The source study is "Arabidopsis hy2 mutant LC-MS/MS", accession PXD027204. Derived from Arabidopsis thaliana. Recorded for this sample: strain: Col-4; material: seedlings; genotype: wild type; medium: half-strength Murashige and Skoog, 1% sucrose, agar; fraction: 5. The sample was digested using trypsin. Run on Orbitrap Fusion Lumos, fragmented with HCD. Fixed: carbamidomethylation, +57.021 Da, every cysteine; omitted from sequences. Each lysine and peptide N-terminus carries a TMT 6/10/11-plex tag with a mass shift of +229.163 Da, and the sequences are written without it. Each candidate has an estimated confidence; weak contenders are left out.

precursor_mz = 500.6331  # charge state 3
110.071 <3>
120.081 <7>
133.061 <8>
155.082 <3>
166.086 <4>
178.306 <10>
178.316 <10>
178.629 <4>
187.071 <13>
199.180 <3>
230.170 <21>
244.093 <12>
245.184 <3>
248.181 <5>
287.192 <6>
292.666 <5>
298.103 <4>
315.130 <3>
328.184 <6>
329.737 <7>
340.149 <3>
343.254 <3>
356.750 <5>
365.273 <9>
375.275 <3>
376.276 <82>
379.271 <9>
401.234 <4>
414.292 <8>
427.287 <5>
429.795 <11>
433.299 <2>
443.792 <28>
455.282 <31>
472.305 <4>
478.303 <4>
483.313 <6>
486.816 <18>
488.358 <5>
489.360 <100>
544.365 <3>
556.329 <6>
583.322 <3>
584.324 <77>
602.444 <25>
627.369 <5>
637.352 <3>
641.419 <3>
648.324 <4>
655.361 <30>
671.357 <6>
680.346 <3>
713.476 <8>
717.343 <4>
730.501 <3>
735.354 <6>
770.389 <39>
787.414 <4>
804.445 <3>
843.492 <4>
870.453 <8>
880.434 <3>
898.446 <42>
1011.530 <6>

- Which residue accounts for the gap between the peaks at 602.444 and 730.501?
  The observed gap, 128.057, agrees with the residue mass of glutamine (Q), 128.059.

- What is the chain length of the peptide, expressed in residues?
  Residues: 10.

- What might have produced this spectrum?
  #1 GPAEADQLLK | 99%

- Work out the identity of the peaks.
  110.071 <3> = ?
120.081 <7> = ?
133.061 <8> = ?
155.082 <3> = ?
166.086 <4> = ?
178.306 <10> = ?
178.316 <10> = ?
178.629 <4> = ?
187.071 <13> = internal-AD
199.180 <3> = ?
230.170 <21> = whole tag
244.093 <12> = internal-DQ
245.184 <3> = y2(2+)
248.181 <5> = ?
287.192 <6> = b1
292.666 <5> = ?
298.103 <4> = ?
315.130 <3> = internal-ADQ
328.184 <6> = ?
329.737 <7> = ?
340.149 <3> = ?
343.254 <3> = ?
356.750 <5> = ?
365.273 <9> = ?
375.275 <3> = ?
376.276 <82> = y1
379.271 <9> = ?
401.234 <4> = ?
414.292 <8> = ?
427.287 <5> = a3
429.795 <11> = ?
433.299 <2> = ?
443.792 <28> = ?
455.282 <31> = b3
472.305 <4> = ?
478.303 <4> = ?
483.313 <6> = ?
486.816 <18> = ?
488.358 <5> = ?
489.360 <100> = y2
544.365 <3> = ?
556.329 <6> = a4
583.322 <3> = ?
584.324 <77> = b4
602.444 <25> = y3
627.369 <5> = a5
637.352 <3> = b5-18
641.419 <3> = ?
648.324 <4> = ?
655.361 <30> = b5
671.357 <6> = ?
680.346 <3> = ?
713.476 <8> = y4-17
717.343 <4> = ?
730.501 <3> = y4
735.354 <6> = ?
770.389 <39> = b6
787.414 <4> = ?
804.445 <3> = ?
843.492 <4> = ?
870.453 <8> = a7
880.434 <3> = b7-18
898.446 <42> = b7
1011.530 <6> = b8

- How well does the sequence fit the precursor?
  Error in ppm: +0.9 (calculated m/z 500.6326).

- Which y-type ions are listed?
  y1, y2, y3 and y4.